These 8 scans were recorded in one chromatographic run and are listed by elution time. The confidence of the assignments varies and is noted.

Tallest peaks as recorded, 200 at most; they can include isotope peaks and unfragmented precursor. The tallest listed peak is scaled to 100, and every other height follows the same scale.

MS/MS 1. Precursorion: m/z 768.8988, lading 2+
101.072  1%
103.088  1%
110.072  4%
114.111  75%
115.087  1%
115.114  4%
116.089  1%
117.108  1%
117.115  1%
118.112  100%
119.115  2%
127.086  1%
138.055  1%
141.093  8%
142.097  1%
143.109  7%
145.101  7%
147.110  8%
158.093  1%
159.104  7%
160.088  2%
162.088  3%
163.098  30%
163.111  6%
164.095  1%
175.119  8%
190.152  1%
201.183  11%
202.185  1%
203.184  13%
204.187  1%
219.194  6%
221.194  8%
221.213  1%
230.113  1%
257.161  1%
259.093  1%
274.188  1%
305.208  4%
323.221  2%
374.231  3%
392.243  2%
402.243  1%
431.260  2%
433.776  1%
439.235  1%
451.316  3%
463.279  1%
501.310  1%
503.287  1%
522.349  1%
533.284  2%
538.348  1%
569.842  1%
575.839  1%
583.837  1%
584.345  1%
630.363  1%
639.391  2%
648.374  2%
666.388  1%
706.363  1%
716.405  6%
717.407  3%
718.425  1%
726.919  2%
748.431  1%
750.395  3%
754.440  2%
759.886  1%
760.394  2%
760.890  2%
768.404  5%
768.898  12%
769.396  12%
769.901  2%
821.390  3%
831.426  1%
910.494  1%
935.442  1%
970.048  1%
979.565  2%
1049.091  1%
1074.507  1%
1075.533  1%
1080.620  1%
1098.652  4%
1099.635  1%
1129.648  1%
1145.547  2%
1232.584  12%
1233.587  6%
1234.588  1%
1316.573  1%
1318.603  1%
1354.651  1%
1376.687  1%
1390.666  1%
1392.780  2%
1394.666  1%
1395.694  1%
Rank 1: (+304.21)-SANEDNVTQVR (prob. 0.90)
Error: -1.0 ppm
Fragment matches:
- 101.072: immonium Q
- 114.111: tag reporter
- 115.114: tag reporter
- 117.108: tag reporter
- 117.115: tag reporter
- 118.112: tag reporter
- 119.115: tag reporter
- 158.093: y1-NH3
- 175.119: y1
- 257.161: y2-NH3
- 274.188: y2
- 392.243: b1
- 402.243: y3
- 463.279: b2
- 503.287: y4
- 706.363: b4
- 716.405: y6
- 717.407: y6 isotope
- 759.886: p-H2O++
- 760.394: p-NH3++
- 760.890: p-NH3++ isotope
- 768.898: p++
- 769.396: p++ isotope
- 769.901: p++ 2nd isotope
- 821.390: b5
- 831.426: y7
- 935.442: b6
- 1074.507: y9
- 1145.547: y10

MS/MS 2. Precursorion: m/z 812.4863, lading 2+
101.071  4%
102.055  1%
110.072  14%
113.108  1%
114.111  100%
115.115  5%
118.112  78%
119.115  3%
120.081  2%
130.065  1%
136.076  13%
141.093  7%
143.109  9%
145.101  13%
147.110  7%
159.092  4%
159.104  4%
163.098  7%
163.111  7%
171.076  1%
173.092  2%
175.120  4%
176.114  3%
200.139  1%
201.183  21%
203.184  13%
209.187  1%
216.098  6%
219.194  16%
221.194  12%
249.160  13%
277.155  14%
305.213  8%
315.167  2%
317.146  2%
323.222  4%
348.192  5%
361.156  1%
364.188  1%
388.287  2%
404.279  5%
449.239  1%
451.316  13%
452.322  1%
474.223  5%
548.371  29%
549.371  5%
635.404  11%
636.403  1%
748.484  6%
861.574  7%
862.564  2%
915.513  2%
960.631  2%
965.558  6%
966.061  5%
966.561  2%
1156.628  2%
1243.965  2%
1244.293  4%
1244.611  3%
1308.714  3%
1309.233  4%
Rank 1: YLATSQVLLSPK(+304.21) (prob. 0.99)
Error: +1.9 ppm
Fragment matches:
- 101.071: immonium Q
- 113.108: tag reporter
- 114.111: tag reporter
- 115.115: tag reporter
- 118.112: tag reporter
- 119.115: tag reporter
- 136.076: immonium Y
- 249.160: a2
- 277.155: b2
- 305.213: tag ion
- 315.167: internal SQV
- 317.146: internal TSQ
- 348.192: b3
- 449.239: b4
- 451.316: y1
- 452.322: y1 isotope
- 548.371: y2
- 549.371: y2 isotope
- 635.404: y3
- 636.403: y3 isotope
- 748.484: y4
- 861.574: y5
- 960.631: y6
- 1156.628: b11-NH3

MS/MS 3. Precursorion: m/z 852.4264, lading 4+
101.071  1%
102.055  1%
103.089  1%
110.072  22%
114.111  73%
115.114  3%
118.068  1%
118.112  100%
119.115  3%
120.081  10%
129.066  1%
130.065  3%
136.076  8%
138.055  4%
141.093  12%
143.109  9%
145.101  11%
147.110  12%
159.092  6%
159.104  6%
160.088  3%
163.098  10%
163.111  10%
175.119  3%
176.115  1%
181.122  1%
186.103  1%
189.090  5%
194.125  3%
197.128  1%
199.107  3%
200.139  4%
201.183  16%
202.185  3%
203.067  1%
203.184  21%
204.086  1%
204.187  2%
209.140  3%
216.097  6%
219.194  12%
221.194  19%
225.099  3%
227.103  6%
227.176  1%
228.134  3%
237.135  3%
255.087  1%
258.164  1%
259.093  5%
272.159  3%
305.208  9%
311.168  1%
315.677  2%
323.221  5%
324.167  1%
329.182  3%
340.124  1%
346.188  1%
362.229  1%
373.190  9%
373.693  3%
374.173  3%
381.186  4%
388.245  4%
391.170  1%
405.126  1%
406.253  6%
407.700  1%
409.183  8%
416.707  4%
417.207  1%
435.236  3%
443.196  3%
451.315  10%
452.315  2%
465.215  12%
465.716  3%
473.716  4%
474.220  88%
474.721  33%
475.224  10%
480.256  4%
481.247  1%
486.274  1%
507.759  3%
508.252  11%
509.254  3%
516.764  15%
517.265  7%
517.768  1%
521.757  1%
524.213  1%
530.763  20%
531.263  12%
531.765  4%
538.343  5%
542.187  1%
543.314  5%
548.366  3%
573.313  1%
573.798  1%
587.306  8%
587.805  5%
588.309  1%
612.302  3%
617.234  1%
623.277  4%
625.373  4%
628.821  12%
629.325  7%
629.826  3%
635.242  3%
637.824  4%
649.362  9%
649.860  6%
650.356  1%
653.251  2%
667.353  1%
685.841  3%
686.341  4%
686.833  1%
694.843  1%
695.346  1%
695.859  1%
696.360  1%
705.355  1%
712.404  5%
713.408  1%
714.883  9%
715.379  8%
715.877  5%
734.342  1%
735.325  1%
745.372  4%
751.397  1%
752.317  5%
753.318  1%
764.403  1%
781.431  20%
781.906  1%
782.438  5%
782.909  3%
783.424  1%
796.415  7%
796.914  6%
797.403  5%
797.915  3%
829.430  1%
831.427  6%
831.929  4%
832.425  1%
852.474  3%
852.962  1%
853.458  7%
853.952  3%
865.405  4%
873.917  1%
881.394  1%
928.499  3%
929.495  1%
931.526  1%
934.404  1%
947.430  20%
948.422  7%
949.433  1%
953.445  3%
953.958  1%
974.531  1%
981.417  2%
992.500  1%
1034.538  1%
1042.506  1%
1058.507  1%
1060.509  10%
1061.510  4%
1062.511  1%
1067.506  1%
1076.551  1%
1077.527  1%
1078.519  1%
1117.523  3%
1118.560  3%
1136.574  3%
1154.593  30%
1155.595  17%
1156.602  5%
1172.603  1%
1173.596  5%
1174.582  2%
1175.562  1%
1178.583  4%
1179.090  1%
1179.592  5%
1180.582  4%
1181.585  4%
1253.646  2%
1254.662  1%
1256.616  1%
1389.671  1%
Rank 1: (+304.21)-THSDSDILTNIEDPSSHVPEFS(-18.01)SSSK(+304.21) (prob. 0.80); or (+304.21)-THSDSDILTNIEDPSSHVPEFSS(-18.01)SSK(+304.21) (prob. 0.05)
The fragments leave the site open.
Fragment matches (first sequence):
- 102.055: immonium E
- 110.072: immonium H
- 114.111: tag reporter
- 115.114: tag reporter
- 118.112: tag reporter
- 119.115: tag reporter
- 197.128: internal VP
- 199.107: internal PE-CO
- 200.139: internal NI-CO
- 203.067: internal SD
- 209.140: internal HV-CO
- 216.097: internal TN
- 225.099: internal HS
- 227.103: internal PE
- 228.134: internal NI
- 237.135: internal HV
- 272.159: b2++
- 305.208: tag ion
- 311.168: internal LTN-H2O
- 315.677: b3++
- 324.167: internal SHV
- 329.182: internal LTN
- 340.124: internal HSD
- 373.190: b4++
- 373.693: b4++ isotope
- 406.253: b1
- 407.700: b5-H2O++
- 409.183: internal PSSH
- 416.707: b5++
- 417.207: b5++ isotope
- 451.315: y1
- 452.315: y1 isotope
- 465.215: b6-H2O++
- 465.716: b6-H2O++ isotope
- 474.220: b6++
- 474.721: b6++ isotope
- 475.224: b6++ 2nd isotope
- 521.757: b7-H2O++
- 530.763: b7++
- 531.263: b7++ isotope
- 531.765: b7++ 2nd isotope
- 538.343: y2
- 543.314: b2
- 587.306: b8++
- 587.805: b8++ isotope
- 588.309: b8++ 2nd isotope
- 625.373: y3
- 628.821: b9-H2O++
- 629.325: b9-H2O++ isotope
- 629.826: b9-H2O++ 2nd isotope
- 637.824: b9++
- 685.841: b10-H2O++
- 686.341: b10-NH3++
- 694.843: b10++
- 695.346: b10++ isotope
- 695.859: y10++
- 696.360: y10++ isotope
- 712.404: y4
- 713.408: y4 isotope
- 745.372: b4
- 751.397: b11++
- 764.403: y5-NH3
- 781.431: y5
- 782.438: y5 isotope
- 782.909: y12++
- 831.427: y13++
- 831.929: y13++ isotope
- 832.425: y13++ 2nd isotope
- 928.499: y6
- 929.495: y6 isotope
- 947.430: b6
- 953.445: y15++
- 1042.506: b7-H2O
- 1058.507: y17-NH3++
- 1060.509: b7
- 1061.510: b7 isotope
- 1062.511: b7 2nd isotope
- 1077.527: b17++
- 1117.523: y18++
- 1136.574: y8-H2O
- 1154.593: y8
- 1155.595: y8 isotope
- 1156.602: y8 2nd isotope
- 1173.596: b8
- 1175.562: b19++
- 1253.646: y9
- 1256.616: b9-H2O

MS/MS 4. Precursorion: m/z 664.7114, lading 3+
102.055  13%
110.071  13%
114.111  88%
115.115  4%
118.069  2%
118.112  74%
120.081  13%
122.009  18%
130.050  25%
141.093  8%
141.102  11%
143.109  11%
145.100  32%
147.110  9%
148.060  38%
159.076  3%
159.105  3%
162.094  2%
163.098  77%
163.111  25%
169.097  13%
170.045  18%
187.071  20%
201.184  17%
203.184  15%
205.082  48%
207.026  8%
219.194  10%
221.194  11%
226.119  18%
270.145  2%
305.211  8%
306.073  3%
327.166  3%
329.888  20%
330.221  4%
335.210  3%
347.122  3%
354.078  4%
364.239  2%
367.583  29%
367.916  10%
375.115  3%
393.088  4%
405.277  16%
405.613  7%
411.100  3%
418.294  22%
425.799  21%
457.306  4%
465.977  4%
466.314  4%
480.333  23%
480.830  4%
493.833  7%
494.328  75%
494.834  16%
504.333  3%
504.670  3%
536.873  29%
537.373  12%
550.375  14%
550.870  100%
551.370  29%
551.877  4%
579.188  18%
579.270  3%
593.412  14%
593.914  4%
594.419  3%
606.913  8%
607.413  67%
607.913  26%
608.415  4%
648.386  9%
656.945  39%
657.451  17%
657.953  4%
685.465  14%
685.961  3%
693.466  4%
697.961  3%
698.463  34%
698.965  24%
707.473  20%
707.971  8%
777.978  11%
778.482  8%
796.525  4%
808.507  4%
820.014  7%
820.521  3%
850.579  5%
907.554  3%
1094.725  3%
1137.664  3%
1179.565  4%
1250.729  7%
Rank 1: [+304.2054]-LK[+304.2054]HLIVTPAGC[+45.9877]GE (prob. 0.90)
Fragment matches:
- 102.055: immonium E
- 110.071: immonium H
- 114.111: tag reporter
- 115.115: tag reporter
- 118.112: tag reporter
- 130.050: y1-H2O
- 141.102: internal PA-CO
- 148.060: y1
- 169.097: internal PA
- 187.071: y2-H2O
- 205.082: y2
- 207.026: internal GC[+45.9877]
- 226.119: internal PAG
- 270.145: internal TPA
- 305.211: tag ion
- 327.166: internal TPAG
- 354.078: y3
- 375.115: internal PAGC[+45.9877]
- 393.088: y4-H2O
- 411.100: y4
- 418.294: b1
- 425.799: b2++
- 494.328: b3++
- 494.834: b3++ isotope
- 550.870: b4++
- 551.370: b4++ isotope
- 551.877: b4++ 2nd isotope
- 579.188: y6
- 607.413: b5++
- 607.913: b5++ isotope
- 608.415: b5++ 2nd isotope
- 656.945: b6++
- 657.451: b6++ isotope
- 657.953: b6++ 2nd isotope
- 698.463: b7-H2O++
- 698.965: b7-H2O++ isotope
- 707.473: b7++
- 707.971: b7++ isotope
- 796.525: internal K[+304.2054]HLI
- 820.014: b10++
- 820.521: b10++ isotope
- 850.579: b2

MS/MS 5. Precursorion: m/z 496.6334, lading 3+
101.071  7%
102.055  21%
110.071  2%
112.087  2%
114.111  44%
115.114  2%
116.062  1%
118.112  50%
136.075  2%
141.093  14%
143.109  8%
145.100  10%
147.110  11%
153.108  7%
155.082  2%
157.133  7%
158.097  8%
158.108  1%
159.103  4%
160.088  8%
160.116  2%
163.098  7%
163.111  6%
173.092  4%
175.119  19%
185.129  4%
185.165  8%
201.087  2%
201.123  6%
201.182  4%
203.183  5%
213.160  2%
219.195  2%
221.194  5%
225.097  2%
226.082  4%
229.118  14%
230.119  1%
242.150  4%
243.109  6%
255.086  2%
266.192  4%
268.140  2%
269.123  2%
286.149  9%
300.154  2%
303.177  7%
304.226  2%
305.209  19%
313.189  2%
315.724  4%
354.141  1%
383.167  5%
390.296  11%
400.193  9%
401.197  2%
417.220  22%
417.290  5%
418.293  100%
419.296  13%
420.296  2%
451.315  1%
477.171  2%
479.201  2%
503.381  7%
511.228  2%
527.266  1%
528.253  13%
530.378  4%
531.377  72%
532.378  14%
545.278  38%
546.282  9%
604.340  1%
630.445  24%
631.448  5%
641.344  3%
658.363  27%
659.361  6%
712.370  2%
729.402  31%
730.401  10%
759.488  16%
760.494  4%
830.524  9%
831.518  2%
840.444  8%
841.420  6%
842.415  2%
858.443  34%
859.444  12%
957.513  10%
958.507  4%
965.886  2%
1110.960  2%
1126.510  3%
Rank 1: (+304.21)-IIVEALQNQR (prob. 0.99)
Error: +0.6 ppm
Fragment matches:
- 101.071: immonium Q
- 102.055: immonium E
- 112.087: immonium R-NH3
- 114.111: tag reporter
- 115.114: tag reporter
- 118.112: tag reporter
- 157.133: internal AL-CO
- 173.092: internal EA-CO
- 175.119: y1
- 185.129: internal AL
- 185.165: internal IV-CO
- 201.087: internal EA
- 201.123: internal VE-CO
- 213.160: internal IV
- 229.118: internal VE
- 230.119: internal VE isotope
- 242.150: internal LQ
- 243.109: internal QN
- 286.149: y2-NH3
- 300.154: internal VEA
- 303.177: y2
- 313.189: internal ALQ
- 390.296: a1
- 400.193: y3-NH3
- 401.197: y3-NH3 isotope
- 417.220: y3
- 418.293: b1
- 419.296: b1 isotope
- 420.296: b1 2nd isotope
- 503.381: a2
- 527.266: y4-H2O
- 528.253: y4-NH3
- 531.377: b2
- 532.378: b2 isotope
- 545.278: y4
- 546.282: y4 isotope
- 630.445: b3
- 631.448: b3 isotope
- 641.344: y5-NH3
- 658.363: y5
- 659.361: y5 isotope
- 712.370: y6-NH3
- 729.402: y6
- 730.401: y6 isotope
- 759.488: b4
- 760.494: b4 isotope
- 830.524: b5
- 840.444: y7-H2O
- 841.420: y7-NH3
- 858.443: y7
- 859.444: y7 isotope
- 957.513: y8

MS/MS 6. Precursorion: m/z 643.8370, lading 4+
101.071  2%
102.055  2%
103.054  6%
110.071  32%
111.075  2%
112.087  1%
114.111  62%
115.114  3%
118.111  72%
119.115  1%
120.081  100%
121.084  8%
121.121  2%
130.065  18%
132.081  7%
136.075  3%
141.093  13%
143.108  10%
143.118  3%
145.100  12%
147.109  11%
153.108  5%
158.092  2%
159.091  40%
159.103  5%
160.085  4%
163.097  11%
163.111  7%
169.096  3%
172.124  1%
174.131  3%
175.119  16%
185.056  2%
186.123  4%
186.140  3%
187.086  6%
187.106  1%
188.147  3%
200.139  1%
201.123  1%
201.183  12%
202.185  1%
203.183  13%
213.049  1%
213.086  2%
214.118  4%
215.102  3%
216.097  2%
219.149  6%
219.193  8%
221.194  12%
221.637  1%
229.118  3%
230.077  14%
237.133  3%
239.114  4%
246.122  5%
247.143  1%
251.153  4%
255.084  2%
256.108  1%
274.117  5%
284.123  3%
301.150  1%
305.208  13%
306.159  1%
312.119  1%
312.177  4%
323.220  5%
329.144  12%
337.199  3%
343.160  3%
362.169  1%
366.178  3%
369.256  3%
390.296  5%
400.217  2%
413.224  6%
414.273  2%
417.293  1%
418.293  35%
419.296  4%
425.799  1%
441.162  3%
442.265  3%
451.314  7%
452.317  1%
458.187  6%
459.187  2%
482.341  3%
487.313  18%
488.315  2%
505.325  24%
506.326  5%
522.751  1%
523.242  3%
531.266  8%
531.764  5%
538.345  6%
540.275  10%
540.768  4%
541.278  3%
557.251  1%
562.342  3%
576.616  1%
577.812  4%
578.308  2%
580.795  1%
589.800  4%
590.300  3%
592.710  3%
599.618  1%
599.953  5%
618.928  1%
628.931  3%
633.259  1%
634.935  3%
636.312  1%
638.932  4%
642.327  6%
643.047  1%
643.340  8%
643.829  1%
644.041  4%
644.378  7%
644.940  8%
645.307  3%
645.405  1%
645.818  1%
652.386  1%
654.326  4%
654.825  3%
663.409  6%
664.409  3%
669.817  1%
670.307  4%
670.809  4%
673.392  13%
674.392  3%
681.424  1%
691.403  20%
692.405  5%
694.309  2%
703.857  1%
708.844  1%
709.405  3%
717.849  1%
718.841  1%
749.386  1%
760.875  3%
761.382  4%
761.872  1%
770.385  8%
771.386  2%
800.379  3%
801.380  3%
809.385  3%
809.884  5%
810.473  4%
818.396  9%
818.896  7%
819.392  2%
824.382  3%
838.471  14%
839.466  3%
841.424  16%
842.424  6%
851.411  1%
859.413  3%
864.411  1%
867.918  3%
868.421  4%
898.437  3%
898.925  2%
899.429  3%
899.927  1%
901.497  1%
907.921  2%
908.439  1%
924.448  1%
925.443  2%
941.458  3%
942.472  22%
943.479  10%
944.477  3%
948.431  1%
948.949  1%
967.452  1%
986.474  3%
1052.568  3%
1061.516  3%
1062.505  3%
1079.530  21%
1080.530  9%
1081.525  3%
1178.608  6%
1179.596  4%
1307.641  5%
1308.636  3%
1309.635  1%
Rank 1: (+304.21)-ISWFVN(+0.98)NVEVHTAQTQTHR (prob. 0.75); or (+304.21)-ISWFVNN(+0.98)VEVHTAQTQTHR (prob. 0.15); or (+304.21)-ISWFVNNVEVHTAQTQTHR picked at isotope +1 (prob. 0.05)
Fragment matches (first sequence):
- 101.071: immonium Q
- 102.055: immonium E
- 110.071: immonium H
- 111.075: immonium H isotope
- 112.087: immonium R-NH3
- 114.111: tag reporter
- 115.114: tag reporter
- 118.111: tag reporter
- 119.115: tag reporter
- 121.121: tag reporter
- 158.092: y1-NH3
- 159.091: immonium W
- 175.119: y1
- 186.123: internal NV-CO
- 187.106: internal VN(+0.98)-CO
- 201.123: internal VE-CO
- 214.118: internal NV
- 215.102: internal VN(+0.98)
- 219.149: internal FV-CO
- 229.118: internal VE
- 230.077: internal N(+0.98)N
- 237.133: internal VH
- 239.114: internal HT
- 246.122: internal SW-CO
- 247.143: internal FV
- 256.108: internal SW-H2O
- 274.117: internal SW
- 301.150: internal TAQ
- 312.177: y2
- 329.144: internal VN(+0.98)N
- 343.160: internal NVE
- 362.169: internal FVN(+0.98)
- 366.178: internal EVH
- 390.296: a1
- 413.224: y3
- 418.293: b1
- 419.296: b1 isotope
- 458.187: internal N(+0.98)NVE
- 459.187: internal N(+0.98)NVE isotope
- 487.313: b2-H2O
- 488.315: b2-H2O isotope
- 505.325: b2
- 506.326: b2 isotope
- 531.266: y9-H2O++
- 531.764: y9-H2O++ isotope
- 540.275: y9++
- 580.795: y10-H2O++
- 589.800: y10++
- 590.300: y10++ isotope
- 643.829: p++++
- 645.818: y11-NH3++
- 654.326: y11++
- 654.825: y11++ isotope
- 663.409: a3
- 664.409: a3 isotope
- 673.392: b3-H2O
- 674.392: b3-H2O isotope
- 691.403: b3
- 692.405: b3 isotope
- 703.857: y12++
- 760.875: y13++
- 761.382: y13++ isotope
- 770.385: y6
- 771.386: y6 isotope
- 809.385: y14-H2O++
- 809.884: y14-NH3++
- 810.473: a4
- 818.396: y14++
- 818.896: y14++ isotope
- 819.392: y14++ 2nd isotope
- 824.382: y7-NH3
- 838.471: b4
- 841.424: y7
- 842.424: y7 isotope
- 859.413: y15-NH3++
- 867.918: y15++
- 868.421: y15++ isotope
- 924.448: y8-H2O
- 925.443: y8-NH3
- 941.458: y16++
- 942.472: y8
- 943.479: y8 isotope
- 944.477: y8 2nd isotope
- 1052.568: b6
- 1061.516: y9-H2O
- 1062.505: y9-NH3
- 1079.530: y9
- 1080.530: y9 isotope
- 1081.525: y9 2nd isotope
- 1178.608: y10
- 1307.641: y11
- 1308.636: y11 isotope
- 1309.635: y11 2nd isotope

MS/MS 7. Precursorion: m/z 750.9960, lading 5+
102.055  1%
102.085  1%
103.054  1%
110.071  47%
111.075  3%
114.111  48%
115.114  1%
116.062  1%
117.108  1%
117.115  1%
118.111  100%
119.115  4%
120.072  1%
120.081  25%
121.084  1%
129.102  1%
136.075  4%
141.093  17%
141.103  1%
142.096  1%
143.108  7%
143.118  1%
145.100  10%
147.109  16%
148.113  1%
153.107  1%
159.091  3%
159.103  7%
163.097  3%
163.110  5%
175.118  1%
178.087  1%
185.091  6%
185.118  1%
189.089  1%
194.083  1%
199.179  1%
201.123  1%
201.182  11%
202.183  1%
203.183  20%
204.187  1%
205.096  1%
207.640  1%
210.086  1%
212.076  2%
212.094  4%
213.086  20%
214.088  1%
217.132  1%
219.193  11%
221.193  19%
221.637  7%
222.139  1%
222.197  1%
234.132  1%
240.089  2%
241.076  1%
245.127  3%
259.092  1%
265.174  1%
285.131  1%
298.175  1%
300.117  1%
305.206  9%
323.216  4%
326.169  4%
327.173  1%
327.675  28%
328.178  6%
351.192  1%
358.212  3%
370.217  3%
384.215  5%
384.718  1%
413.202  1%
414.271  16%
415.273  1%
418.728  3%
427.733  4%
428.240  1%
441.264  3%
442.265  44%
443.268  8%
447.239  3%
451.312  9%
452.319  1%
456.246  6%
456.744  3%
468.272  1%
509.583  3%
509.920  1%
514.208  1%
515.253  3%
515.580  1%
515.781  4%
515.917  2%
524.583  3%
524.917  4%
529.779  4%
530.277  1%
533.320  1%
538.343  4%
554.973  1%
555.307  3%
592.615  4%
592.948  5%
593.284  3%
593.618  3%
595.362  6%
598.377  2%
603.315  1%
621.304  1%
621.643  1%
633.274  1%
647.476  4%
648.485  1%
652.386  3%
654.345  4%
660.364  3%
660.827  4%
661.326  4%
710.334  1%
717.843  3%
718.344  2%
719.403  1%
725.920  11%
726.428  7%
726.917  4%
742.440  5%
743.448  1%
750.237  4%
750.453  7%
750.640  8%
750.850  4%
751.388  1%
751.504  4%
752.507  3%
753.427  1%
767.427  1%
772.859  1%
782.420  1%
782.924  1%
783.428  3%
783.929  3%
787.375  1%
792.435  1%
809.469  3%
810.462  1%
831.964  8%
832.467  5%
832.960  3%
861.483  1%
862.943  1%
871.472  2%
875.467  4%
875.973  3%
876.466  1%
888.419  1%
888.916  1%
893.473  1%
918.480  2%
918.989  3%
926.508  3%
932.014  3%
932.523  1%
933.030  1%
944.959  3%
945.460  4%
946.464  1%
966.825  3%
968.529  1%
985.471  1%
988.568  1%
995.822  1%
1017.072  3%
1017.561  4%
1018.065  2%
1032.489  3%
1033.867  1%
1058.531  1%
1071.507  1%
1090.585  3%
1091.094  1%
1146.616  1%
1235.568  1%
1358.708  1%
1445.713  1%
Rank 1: (+304.21)-HPDLSGFFDNHFGLISPN(+0.98)FK(+304.21)EFGSK(+304.21) (prob. 0.98)
Error: -4.6 ppm
Fragment matches:
- 102.055: immonium E
- 110.071: immonium H
- 111.075: immonium H isotope
- 114.111: tag reporter
- 115.114: tag reporter
- 117.108: tag reporter
- 117.115: tag reporter
- 118.111: tag reporter
- 119.115: tag reporter
- 185.091: internal SP
- 201.123: internal LS
- 205.096: internal GF
- 213.086: internal PD
- 214.088: internal PD isotope
- 221.637: b1++
- 222.139: b1++ isotope
- 285.131: internal HF
- 298.175: internal ISP
- 300.117: internal SPN(+0.98)
- 326.169: internal PDL
- 327.173: internal PDL isotope
- 327.675: b3++
- 328.178: b3++ isotope
- 384.215: b4++
- 384.718: b4++ isotope
- 414.271: a1
- 415.273: a1 isotope
- 418.728: b5-H2O++
- 427.733: b5++
- 442.265: b1
- 443.268: b1 isotope
- 447.239: b6-H2O++
- 451.312: y1
- 452.319: y1 isotope
- 456.246: b6++
- 456.744: b6++ isotope
- 524.583: b11+++
- 524.917: b11+++ isotope
- 529.779: b7++
- 530.277: b7++ isotope
- 538.343: y2
- 554.973: y9+++
- 555.307: y9+++ isotope
- 592.615: b13+++
- 592.948: b13+++ isotope
- 593.284: b13+++ 2nd isotope
- 593.618: b13+++ 3rd isotope
- 595.362: y3
- 603.315: b8++
- 652.386: y6++
- 654.345: b3
- 660.827: b9++
- 661.326: b9++ isotope
- 717.843: b10++
- 718.344: b10++ isotope
- 725.920: y7++
- 726.428: y7++ isotope
- 742.440: y4
- 743.448: y4 isotope
- 767.427: b4
- 783.428: y8++
- 783.929: y8++ isotope
- 831.964: y9++
- 832.467: y9++ isotope
- 871.472: y5
- 875.467: y10++
- 875.973: y10++ isotope
- 888.419: b13++
- 888.916: b13++ isotope
- 893.473: b6-H2O
- 932.014: y11++
- 932.523: y11++ isotope
- 933.030: y11++ 2nd isotope
- 944.959: b14++
- 945.460: b14++ isotope
- 988.568: y12++
- 1017.072: y13++
- 1058.531: b7
- 1090.585: y14++
- 1091.094: y14++ isotope

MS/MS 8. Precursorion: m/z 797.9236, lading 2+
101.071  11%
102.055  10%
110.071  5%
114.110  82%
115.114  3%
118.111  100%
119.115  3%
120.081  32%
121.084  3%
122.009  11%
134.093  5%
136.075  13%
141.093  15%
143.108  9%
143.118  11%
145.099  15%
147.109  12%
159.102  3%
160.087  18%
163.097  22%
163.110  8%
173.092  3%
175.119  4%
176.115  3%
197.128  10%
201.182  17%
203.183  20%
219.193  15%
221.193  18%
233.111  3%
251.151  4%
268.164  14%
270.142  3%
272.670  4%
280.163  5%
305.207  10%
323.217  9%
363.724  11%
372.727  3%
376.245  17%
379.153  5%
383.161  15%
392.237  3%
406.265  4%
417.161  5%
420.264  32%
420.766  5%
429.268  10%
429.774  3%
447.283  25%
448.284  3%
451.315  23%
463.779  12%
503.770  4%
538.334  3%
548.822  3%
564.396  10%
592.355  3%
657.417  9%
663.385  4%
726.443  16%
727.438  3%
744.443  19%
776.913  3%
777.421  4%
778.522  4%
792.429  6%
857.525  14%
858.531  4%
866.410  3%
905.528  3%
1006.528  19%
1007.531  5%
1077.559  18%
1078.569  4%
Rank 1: [+304.2054]-AAPLSLC[+45.9877]ALTAVD (prob. 0.90)
Fragment matches:
- 114.110: tag reporter
- 115.114: tag reporter
- 118.111: tag reporter
- 119.115: tag reporter
- 233.111: y2
- 305.207: tag ion
- 376.245: b1
- 429.268: b2-H2O
- 447.283: b2
- 448.284: b2 isotope
- 657.417: b4
- 726.443: b5-H2O
- 744.443: b5
- 857.525: b6
- 858.531: b6 isotope
- 1006.528: b7
- 1007.531: b7 isotope
- 1077.559: b8
- 1078.569: b8 isotope

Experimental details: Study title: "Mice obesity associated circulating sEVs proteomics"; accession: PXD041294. Conditions of this sample: organism: Mus musculus; strain: C57BL/6; material: circulating small extracellular vesicles from blood; extract: ultracentrifugation-purified small extracellular vesicles, tryptic peptides; diet: control diet and high fat diet samples mixed (iTRAQ). Protein cleavage by trypsin. The instrument used was Q Exactive.